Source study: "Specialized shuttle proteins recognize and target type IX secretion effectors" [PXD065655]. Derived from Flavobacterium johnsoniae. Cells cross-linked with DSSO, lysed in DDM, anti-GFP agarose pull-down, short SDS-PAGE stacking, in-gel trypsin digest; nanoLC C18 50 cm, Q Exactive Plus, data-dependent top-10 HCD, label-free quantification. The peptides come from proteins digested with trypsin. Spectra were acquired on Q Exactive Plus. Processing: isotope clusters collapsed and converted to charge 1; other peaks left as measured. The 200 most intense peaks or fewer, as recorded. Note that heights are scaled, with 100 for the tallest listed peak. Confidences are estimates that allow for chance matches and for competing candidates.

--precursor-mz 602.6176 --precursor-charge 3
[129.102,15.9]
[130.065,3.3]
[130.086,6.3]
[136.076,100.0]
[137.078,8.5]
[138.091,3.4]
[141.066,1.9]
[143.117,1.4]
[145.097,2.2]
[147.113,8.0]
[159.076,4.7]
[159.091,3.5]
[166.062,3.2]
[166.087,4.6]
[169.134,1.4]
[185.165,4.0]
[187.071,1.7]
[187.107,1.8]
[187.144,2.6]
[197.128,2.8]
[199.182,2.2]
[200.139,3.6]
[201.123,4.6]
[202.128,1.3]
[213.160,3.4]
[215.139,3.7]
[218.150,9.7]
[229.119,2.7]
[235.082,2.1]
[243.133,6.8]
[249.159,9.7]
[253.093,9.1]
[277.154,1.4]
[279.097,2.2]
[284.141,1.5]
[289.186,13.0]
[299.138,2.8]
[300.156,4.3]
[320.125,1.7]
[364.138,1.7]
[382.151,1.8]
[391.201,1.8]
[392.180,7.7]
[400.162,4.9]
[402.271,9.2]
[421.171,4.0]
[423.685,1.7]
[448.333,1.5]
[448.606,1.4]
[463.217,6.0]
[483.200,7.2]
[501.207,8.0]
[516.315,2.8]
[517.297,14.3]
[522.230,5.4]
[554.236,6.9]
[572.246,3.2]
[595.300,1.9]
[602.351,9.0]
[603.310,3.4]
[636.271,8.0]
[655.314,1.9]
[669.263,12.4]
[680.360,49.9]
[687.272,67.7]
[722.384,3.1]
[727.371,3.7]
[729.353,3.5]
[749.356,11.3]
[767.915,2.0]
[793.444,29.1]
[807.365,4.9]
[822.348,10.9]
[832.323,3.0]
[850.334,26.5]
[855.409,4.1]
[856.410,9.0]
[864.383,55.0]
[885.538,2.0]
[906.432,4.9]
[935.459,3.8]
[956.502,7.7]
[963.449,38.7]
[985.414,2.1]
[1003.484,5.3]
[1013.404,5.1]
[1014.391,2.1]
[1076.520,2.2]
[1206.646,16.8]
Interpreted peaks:
- 136.076: immonium Y
- 687.272: b6
- 680.360: y6
- 793.444: y7
- 850.334: b7
- 129.102: y1-H2O
- 517.297: y5
- 289.186: y3
- 669.263: b6-H2O
- 249.159: int(YL-CO)
- 218.150: y2
- 402.271: y4
- 253.093: b2
- 137.078: immonium Y isotope
- 501.207: b4
- 636.271: b10-H2O^2
- 147.113: y1
- 392.180: int(LYD)
- 956.502: y8
- 483.200: b4-H2O
- 554.236: b5-H2O
- 130.086: y1-NH3
- 463.217: int(YDIA)
- 1013.404: b8
- 400.162: b3
- 159.076: int(AD-CO)
- 201.123: y2-NH3
- 300.156: int(DIA)
- 200.139: y2-H2O
- 572.246: b5
- 166.062: b1
- 832.323: b7-H2O
- 229.119: int(DI)
- 145.097: y3^2
- 279.097: int(DY)
- 235.082: b2-H2O
- 382.151: b3-H2O
- 187.071: int(AD)
- 277.154: int(YL)
- 202.128: y2-NH3 isotope
Proposed sequence: [Formyl]-HSFTADYYLYDIAAK - likely, 80%; HS[Formyl]FTADYYLYDIAAK - long shot, 10%
Same sequence; the site is what is uncertain.
Measured neutral mass: 1804.831 Da